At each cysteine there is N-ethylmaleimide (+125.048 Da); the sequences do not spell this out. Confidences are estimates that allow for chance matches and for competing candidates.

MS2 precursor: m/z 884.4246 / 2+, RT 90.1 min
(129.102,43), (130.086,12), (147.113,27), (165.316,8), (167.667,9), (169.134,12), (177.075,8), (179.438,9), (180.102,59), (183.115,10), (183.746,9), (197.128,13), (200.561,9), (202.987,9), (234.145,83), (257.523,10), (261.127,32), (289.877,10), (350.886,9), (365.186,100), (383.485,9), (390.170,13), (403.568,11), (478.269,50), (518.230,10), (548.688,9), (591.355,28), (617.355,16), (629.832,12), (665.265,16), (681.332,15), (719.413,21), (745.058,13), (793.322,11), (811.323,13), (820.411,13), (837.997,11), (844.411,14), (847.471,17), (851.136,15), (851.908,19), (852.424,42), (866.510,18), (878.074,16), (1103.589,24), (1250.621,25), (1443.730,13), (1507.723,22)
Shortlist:
  LM(+15.99)EQM(+15.99)QQQQLLMSK (very high)
Elemental formula: C72H126N20O25S3
Calculated mass: 1766.8365 Da
Error: -1.1 ppm
Explained intensity: 63%
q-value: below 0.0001
Observed mass: 1766.835 Da
Assignments:
* 129.102 = y_1-18
* 130.086 = y_1-17
* 147.113 = y_1
* 197.128 = b_2-64
* 234.145 = y_2
* 261.127 = b_2
* 365.186 = y_3
* 390.170 = b_3
* 478.269 = y_4
* 518.230 = b_4
* 591.355 = y_5
* 665.265 = b_5
* 681.332 = y_11-17^2+
* 719.413 = y_6
* 793.322 = b_6
* 847.471 = y_7
* 852.424 = parent-64^2+
* 1103.589 = y_9
* 1250.621 = y_10
* 1443.730 = y_12-64
* 1507.723 = y_12

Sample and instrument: Sampled organism(s): Drosophila melanogaster. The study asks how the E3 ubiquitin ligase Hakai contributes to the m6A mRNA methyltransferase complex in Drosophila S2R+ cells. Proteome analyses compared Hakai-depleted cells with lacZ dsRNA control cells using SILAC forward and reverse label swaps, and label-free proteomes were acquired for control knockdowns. Recorded for this sample: strain: S2R+; material: cells; genotype: control knockdown (lacZ dsRNA). Enzyme: trypsin. The measurements used Q Exactive Plus as the mass spectrometer and HCD for fragmentation.